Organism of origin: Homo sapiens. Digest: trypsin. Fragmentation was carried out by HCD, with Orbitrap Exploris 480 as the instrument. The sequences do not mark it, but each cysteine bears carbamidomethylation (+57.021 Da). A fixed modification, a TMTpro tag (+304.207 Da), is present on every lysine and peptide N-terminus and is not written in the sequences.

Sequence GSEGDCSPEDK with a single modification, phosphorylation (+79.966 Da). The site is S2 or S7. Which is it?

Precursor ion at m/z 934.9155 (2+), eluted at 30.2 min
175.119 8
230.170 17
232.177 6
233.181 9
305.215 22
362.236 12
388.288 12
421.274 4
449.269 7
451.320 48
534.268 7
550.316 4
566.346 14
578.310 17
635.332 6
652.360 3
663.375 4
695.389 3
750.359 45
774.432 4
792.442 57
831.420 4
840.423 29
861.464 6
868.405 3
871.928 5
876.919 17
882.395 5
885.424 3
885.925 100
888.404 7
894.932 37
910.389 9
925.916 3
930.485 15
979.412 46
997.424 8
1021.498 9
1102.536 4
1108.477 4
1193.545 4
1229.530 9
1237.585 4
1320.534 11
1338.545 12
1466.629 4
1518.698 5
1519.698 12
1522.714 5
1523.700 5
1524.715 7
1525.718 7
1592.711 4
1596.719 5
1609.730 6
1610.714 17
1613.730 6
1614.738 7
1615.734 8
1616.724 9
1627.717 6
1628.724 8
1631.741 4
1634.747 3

Judged by b3 at 578.310, b5 at 750.359 and b6 at 910.389, the fit is to S7 and not to S2. Site assignment: S7 (GSEGDCS(ph)PEDK).

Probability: 99%
Assigned peaks: 451.320 [y1]; 566.346 [y2]; 695.389 [y3]; 792.442 [y4]; 362.236 [b1]; 449.269 [b2]; 578.310 [b3]; 635.332 [b4]; 750.359 [b5]; 910.389 [b6]; 774.432 [y4-H2O]; 861.464 [y5-H3PO4]; 1021.498 [y6-H3PO4]; 1193.545 [y8-H3PO4]; 979.412 [b7-H3PO4]; 1320.534 [b10-H3PO4]; 421.274 [a2]; 550.316 [a3]; 882.395 [a6]; 885.925 [prec-H3PO4++]; 925.916 [prec-H2O++]; 305.215 [intact tag]